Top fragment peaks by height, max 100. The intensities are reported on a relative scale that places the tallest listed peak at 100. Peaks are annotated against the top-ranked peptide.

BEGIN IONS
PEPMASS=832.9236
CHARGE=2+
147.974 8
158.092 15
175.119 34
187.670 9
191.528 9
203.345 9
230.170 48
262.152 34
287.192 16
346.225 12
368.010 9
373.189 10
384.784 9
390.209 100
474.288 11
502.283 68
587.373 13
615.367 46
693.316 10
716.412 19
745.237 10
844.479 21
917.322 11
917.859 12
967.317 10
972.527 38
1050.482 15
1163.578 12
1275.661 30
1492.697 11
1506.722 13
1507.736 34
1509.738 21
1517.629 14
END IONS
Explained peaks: 175.12: y1, 262.15: y2, 390.21: y3, 693.32: y6, 1050.48: y9, 1163.58: y10, 287.19: b1, 502.28: b3, 615.37: b4, 716.41: b5, 844.48: b6, 972.53: b7, 158.09: y1-NH3, 346.23: a2, 474.29: a3, 587.37: a4, 230.17: tag ion
Possible peptides:
  (tmt)-GSQITQQSTN(deam)QSR, 98%
Modifications: a TMT 6/10/11-plex tag on the N-terminus and deamidation on N10 | Monoisotopic mass: 1663.8328 Da | Intensity explained: 69% | Bond coverage: 9 of 12 | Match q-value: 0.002 | Observed mass: 1663.833 Da | Order not fixed by the main ion series: S2-Q3, S8-N10

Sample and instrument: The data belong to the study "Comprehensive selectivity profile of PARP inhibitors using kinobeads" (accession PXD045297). Species: Homo sapiens. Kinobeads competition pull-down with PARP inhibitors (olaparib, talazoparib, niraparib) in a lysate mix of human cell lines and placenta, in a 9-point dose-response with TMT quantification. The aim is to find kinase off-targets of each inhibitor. Sample conditions: material: lysate mix of HEK293, K-562, HepG2 cells and placenta; method: kinobeads pull-down, TMT labelled. Cleavage enzyme: trypsin.